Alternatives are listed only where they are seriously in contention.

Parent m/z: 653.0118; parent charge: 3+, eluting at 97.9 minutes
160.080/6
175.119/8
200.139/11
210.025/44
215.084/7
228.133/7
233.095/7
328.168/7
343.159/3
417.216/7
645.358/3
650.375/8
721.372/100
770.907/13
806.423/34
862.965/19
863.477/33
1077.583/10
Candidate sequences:
  MTIAVPAERVEN(+0.98)EVNKR | 0.65
  MTIAVPAERVENEVN(+0.98)KR | 0.15
  another sequence or form | 0.20
The doubt is over which residue is modified.
Measured neutral mass: 1956.014 Da
Identified fragments for the leading candidate: 175.119 is y1; 215.084 is b2-H2O; 233.095 is b2; 328.168 is b3-H2O; 343.159 is internal EVN; 417.216 is b4; 721.372 is y12++; 770.907 is y13++; 806.423 is y14++; 862.965 is y15++

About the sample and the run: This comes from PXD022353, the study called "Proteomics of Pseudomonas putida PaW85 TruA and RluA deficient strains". Derived from Pseudomonas putida KT2440. Sample conditions: strain: PaW85 (KT2440 isogenic); material: whole cells; genotype: truA deletion; medium: M9 glucose + casamino acids; time: mid-log phase. Proteins were digested with trypsin. Spectra from LTQ Orbitrap XL.